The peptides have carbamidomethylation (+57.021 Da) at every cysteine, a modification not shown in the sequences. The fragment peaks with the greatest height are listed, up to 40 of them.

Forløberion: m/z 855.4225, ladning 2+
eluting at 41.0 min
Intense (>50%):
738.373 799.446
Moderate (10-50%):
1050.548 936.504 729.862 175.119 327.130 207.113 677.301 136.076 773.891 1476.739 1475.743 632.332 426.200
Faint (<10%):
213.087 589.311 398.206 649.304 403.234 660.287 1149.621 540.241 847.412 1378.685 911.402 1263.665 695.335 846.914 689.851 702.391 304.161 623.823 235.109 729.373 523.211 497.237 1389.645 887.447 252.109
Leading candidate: YAPDNVNHPLWVER
Estimated probability: 99%
Alternative assignments: n/a
Modifications: none; Chemical formula: C78H112N22O22; Calculated mass: 1708.8322 Da; Cleavages seen: 13 of 13; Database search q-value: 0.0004; Peptide ends: one end was not made by the enzyme; Residues the ladder does not order: none
Annotated peaks:
- y1, 175.119
- y2, 304.161
- y3, 403.234
- y4, 589.311
- y5, 702.391
- y6, 799.446
- y7, 936.504
- y8, 1050.548
- y9, 1149.621
- y10, 1263.665
- y10^2, 632.332
- y11, 1378.685
- y11^2, 689.851
- y12, 1475.743
- y12^2, 738.373
- y13^2, 773.891
- b2, 235.109
- b8, 911.402
- y10-NH3^2, 623.823
- y12-H2O^2, 729.373
- y12-NH3^2, 729.862
- b12-NH3, 1389.645
- b12-NH3^2, 695.335
- a2, 207.113
- prec-NH3^2, 846.914
- PD internal, 213.087
- NH internal, 252.109
- PDN internal, 327.130
- PDNV internal, 426.200
- PDNVN internal, 540.241
- PDNVNH internal, 677.301
- Y immonium, 136.076
- prec-NH3^2 iso1, 847.412
- y12 iso1, 1476.739

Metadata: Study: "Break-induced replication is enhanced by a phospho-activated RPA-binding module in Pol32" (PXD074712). The study's record names Escherichia coli and Saccharomyces cerevisiae. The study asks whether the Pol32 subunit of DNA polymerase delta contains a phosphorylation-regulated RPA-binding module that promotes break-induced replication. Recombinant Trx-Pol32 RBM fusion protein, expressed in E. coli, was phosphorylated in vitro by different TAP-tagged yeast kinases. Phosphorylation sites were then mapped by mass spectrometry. Proteins were proteolysed with trypsin. MS2 spectra: HCD, acquired on Orbitrap Exploris 480.